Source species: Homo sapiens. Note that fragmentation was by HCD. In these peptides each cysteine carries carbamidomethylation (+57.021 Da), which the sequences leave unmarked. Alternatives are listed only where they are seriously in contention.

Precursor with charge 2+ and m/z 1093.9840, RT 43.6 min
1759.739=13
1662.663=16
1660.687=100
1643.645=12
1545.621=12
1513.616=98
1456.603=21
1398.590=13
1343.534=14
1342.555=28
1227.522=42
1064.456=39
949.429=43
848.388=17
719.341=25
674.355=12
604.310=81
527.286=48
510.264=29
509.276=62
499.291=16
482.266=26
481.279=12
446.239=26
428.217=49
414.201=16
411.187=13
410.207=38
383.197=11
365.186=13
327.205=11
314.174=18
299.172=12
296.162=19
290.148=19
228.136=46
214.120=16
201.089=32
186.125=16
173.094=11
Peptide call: EALNVFGNDYDTEDGTGVRD
Probability: 99%
PTMs: none | Monoisotopic mass: 2185.9400 Da | Explained intensity: 87% | Protein: UDP-glucose 4-epimerase (GALE, Q14376) | Residues: 221-240 | Neutral mass: 2185.953 Da | Order taken from the database: E1-A2, G15-T16, G17-V18, R19-D20
Peaks accounted for:
a2+: 173.09
int(NV-CO): 186.13
b2+: 201.09
int(NV): 214.12
int(LN): 228.14
y2+: 290.15
b3-H2O+: 296.16
int(ALN): 299.17
b3+: 314.17
int(LNV): 327.21
b4-H2O+: 410.21
b4-NH3+: 411.19
b4+: 428.22
y4+: 446.24
a5+: 499.29
b5-H2O+: 509.28
b5-NH3+: 510.26
b5+: 527.29
y6+: 604.31
b6+: 674.36
y7+: 719.34
y8+: 848.39
y9+: 949.43
y10+: 1064.46
y11+: 1227.52
y12+: 1342.56
y13+: 1456.60
y14+: 1513.62
y15-NH3+: 1643.65
y15+: 1660.69